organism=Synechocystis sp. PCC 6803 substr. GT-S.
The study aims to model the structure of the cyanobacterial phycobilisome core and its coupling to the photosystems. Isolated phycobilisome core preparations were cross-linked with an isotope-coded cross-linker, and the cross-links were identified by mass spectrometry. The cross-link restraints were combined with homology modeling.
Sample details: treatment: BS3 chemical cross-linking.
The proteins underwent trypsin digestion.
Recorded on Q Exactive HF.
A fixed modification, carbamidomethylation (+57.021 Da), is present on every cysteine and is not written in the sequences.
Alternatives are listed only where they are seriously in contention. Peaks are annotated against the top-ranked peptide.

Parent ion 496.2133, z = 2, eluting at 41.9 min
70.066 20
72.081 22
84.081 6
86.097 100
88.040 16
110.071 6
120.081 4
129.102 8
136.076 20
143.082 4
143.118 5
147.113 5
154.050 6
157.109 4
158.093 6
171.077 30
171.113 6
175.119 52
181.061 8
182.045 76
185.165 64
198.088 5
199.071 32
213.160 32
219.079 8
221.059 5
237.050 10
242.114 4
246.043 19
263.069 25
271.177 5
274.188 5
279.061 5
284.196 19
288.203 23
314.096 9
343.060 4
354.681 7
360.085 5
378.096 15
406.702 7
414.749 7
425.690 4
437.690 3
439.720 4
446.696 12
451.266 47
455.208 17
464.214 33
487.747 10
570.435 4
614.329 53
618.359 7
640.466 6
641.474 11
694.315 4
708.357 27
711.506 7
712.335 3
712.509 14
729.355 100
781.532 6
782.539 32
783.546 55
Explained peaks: 175.119 y1, 288.203 y2, 451.266 y3, 614.329 y4, 729.355 y5, 263.069 b2, 378.096 b3, 157.109 y1-H2O, 158.093 y1-NH3, 271.177 y2-NH3, 712.335 y5-NH3, 199.071 b2-CH4SO, 314.096 b3-CH4SO, 360.085 b3-H2O, 88.040 a1, 464.214 precursor-CH4SO++, 86.097 imm L/I, 136.076 imm Y
Proposed peptide: DM[Oxidation]DYYLR (very high)
PTMs: oxidation on M2
Calculated mass: 990.4117 Da
Error: +0.4 ppm
Cleavages seen: 5 of 6
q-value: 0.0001
Stretches of unproven order: D1-M2